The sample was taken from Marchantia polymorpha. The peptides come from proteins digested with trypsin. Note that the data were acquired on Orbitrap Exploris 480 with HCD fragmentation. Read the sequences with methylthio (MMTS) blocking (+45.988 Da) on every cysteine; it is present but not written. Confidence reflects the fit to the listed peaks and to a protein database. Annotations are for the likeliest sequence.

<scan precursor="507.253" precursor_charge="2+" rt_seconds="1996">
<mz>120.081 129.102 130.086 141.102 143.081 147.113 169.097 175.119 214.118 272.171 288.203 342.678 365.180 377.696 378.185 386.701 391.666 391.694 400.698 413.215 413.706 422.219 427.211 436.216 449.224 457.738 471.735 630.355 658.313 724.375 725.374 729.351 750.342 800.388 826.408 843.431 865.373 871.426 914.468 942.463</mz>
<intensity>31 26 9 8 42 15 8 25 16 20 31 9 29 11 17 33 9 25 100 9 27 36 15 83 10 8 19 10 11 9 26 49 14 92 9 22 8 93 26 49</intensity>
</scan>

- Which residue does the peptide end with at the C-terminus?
  Residue: arginine (R).

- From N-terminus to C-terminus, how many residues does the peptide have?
  The peptide is 11 residues long.

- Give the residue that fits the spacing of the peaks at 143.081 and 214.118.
  The distance between the peaks is 71.037, which fits the residue mass of alanine (A), 71.037.

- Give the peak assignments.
  400.698: y8²⁺; 871.426: y9; 800.388: y8; 436.216: y9²⁺; 729.351: y7; 942.463: y10; 143.081: b2; 365.180: y7²⁺; 391.694: y8-H2O²⁺; 175.119: y1; 471.735: y10²⁺; 214.118: b3; 427.211: y9-H2O²⁺; 658.313: y6

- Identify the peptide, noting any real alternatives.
  AAAAAAAEPDR 0.99

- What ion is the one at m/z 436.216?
  The identity of the m/z 436.216 peak is y9²⁺: the last 9 residues (AAAAAEPDR), charge 2+.

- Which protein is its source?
  Uncharacterized protein (AXG93_2912s1460, A0A176WIY5), residues 92 to 102.

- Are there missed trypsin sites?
  No.

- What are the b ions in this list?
  b2 and b3.